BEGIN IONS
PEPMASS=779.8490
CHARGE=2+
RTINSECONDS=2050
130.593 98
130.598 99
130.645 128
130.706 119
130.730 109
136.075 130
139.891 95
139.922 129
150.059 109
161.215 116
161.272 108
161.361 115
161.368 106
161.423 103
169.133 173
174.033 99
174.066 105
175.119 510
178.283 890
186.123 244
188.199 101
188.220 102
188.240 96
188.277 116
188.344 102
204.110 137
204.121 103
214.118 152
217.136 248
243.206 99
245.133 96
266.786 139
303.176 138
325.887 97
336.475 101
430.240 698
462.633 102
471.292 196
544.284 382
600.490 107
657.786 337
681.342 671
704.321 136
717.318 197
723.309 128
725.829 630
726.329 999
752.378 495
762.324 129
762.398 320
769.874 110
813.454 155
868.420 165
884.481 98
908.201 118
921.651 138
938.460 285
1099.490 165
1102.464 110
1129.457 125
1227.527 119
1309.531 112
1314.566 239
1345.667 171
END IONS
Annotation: 430.240 -> y4, 681.342 -> y6, 175.119 -> y1, 752.378 -> y7, 544.284 -> y5, 657.786 -> y11²⁺, 938.460 -> y8, 217.136 -> a2, 1314.566 -> y11, 723.309 -> y12²⁺, 1129.457 -> b9, 1227.527 -> y10, 245.133 -> b2
Ranked matches: {"LMSEC[Carbamidomethyl]WAHNPASR": 0.99}
PTMs: carbamidomethylation on C5
Theoretical neutral mass: 1557.6817 Da
Precursor mass error: +1.1 ppm
Explained intensity: 33%
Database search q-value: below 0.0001
From protein: Bone morphogenetic protein receptor type-1A (BMPR1A, P36894)
Location: 499-511
Organism: Homo sapiens
Measured neutral mass: 1557.683 Da
Order not shown by the fragments: E4-C5, P10-S12

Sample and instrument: The sample was sourced from Homo sapiens. Experimental condition: strain: U2OS; material: cells; genotype: overexpression of TMEM55B-GFP; extract: GFP immunoprecipitation, gel bands. Protease used: trypsin. Recorded with HCD fragmentation (instrument: Orbitrap Fusion Lumos).